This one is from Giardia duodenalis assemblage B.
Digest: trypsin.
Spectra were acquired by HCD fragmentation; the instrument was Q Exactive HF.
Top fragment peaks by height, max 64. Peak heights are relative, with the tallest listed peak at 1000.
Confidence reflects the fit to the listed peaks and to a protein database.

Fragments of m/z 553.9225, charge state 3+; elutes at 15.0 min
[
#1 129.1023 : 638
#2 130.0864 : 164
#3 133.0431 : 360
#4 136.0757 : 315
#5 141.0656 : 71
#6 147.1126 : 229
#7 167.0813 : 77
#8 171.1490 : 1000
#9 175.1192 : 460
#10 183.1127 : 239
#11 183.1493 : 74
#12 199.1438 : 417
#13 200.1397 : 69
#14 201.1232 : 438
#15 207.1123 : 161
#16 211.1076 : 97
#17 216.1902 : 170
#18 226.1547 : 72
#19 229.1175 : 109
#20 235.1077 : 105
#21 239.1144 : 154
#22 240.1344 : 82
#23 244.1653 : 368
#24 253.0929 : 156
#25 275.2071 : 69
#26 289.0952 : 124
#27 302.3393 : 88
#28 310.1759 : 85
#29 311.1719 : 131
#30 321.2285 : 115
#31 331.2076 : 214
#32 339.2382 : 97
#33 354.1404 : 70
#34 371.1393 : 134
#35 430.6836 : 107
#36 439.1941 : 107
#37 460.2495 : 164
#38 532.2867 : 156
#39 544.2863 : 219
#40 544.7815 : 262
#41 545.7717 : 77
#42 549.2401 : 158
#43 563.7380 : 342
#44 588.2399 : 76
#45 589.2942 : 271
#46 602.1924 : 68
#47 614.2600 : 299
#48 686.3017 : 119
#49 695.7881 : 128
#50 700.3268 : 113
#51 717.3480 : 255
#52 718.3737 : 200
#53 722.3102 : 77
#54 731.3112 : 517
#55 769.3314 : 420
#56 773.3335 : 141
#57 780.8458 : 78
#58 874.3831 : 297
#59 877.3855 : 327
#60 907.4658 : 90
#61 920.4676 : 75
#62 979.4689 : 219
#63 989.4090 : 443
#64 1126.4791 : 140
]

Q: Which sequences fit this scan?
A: VVAYTHDTSHNMER
How sure: confident
Other possibilities: nothing close

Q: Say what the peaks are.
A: a2 at 171.1490, y12^2 at 731.3112, y1 at 175.1192, y8 at 989.4090, b2 at 199.1438, y9^2 at 563.7380, Y immonium at 136.0757, y10^2 at 614.2600, y7 at 874.3831, y4 at 549.2401, y6 at 773.3335, y9 at 1126.4791, y11^2 at 695.7881, y5 at 686.3017, y13^2 at 780.8458, y12-H2O^2 at 722.3102, int(THD) at 354.1404
Probable co-eluting peptide: EVC(cam)QEEGVR (2+), giving b2 at 229.1175, y3 at 331.2076, y4 at 460.2495, y5 at 589.2942, y6 at 717.3480, y7 at 877.3855